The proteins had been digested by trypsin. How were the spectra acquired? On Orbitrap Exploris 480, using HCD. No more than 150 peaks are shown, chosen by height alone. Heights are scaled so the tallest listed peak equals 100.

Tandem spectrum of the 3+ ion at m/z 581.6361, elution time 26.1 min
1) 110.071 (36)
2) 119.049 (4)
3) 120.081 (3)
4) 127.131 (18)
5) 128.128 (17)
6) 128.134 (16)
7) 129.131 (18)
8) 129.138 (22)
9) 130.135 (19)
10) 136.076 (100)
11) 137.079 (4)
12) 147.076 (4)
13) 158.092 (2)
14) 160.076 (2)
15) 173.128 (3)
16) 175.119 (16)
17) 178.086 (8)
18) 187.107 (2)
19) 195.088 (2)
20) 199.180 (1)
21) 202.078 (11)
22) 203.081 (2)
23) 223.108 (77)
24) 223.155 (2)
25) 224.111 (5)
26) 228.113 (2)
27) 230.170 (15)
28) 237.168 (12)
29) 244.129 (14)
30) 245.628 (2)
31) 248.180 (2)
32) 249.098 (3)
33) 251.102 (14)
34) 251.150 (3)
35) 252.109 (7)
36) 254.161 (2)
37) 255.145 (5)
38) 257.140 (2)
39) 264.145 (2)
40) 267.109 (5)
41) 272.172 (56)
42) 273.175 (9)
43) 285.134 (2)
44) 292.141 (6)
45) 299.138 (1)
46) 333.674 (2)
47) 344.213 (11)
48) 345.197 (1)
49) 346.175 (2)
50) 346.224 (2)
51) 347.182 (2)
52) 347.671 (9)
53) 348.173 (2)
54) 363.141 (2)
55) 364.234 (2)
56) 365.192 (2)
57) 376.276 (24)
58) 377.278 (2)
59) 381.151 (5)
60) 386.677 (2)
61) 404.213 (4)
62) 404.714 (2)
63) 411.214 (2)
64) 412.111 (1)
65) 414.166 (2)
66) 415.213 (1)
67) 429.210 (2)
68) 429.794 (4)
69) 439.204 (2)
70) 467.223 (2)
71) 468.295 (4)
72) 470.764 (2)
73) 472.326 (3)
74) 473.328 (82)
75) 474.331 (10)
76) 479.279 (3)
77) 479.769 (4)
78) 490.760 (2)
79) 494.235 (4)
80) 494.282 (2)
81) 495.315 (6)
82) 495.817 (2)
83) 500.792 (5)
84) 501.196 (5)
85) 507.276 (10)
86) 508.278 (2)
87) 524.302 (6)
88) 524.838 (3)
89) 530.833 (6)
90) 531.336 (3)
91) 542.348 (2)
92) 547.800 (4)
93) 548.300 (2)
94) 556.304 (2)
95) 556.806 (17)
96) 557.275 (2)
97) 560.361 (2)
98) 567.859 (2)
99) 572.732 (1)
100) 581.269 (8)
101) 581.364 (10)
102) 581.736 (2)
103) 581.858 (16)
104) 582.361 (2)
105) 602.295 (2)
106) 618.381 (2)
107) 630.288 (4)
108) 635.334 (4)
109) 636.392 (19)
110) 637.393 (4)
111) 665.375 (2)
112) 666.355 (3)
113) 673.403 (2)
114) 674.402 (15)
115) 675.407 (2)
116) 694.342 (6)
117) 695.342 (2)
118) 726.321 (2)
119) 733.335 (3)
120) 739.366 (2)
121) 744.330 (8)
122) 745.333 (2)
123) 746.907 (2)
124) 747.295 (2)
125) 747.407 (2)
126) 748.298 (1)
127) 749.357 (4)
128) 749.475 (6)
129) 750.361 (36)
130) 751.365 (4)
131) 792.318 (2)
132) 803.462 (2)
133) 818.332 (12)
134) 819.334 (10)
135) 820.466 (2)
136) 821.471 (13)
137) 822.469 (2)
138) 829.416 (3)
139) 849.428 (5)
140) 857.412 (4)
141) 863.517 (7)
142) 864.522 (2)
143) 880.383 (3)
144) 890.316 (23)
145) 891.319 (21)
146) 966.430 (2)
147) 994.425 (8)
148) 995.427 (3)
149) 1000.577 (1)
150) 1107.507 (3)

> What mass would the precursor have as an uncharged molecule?
Neutral mass = 3 × (m/z − 1.00728) = 1741.886 Da.

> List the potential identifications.
SYYSIEHNIYPK(tmt)
Conf.: 0.99

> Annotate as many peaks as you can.
ion	m/z
Imm-H	110.071
reporter	127.131
reporter	128.128
reporter	128.134
reporter	129.131
reporter	129.138
reporter	130.135
Imm-Y	136.076
Imm-Y 13C	137.079
a2	223.108
a2 13C	224.111
intact tag	230.170
y2++	237.168
internal EH-H2O	249.098
b2	251.102
internal HN	252.109
internal EH	267.109
internal EHN-H2O	363.141
internal HNI	365.192
y1	376.276
y1 13C	377.278
internal EHN	381.151
b3	414.166
internal SIEH	467.223
y2	473.328
y2 13C	474.331
internal IEHN	494.235
y6++	500.792
b4	501.196
y7-H2O++	556.304
y7-NH3++	556.806
y3-H2O	618.381
y3	636.392
y3 13C	637.393
y9++	665.375
y10++	746.907
y10++ 13C	747.407
y4	749.475
y5	863.517
y5 13C	864.522
b7	880.383
a8	966.430
b8	994.425
b8 13C	995.427
y6	1000.577
b9	1107.507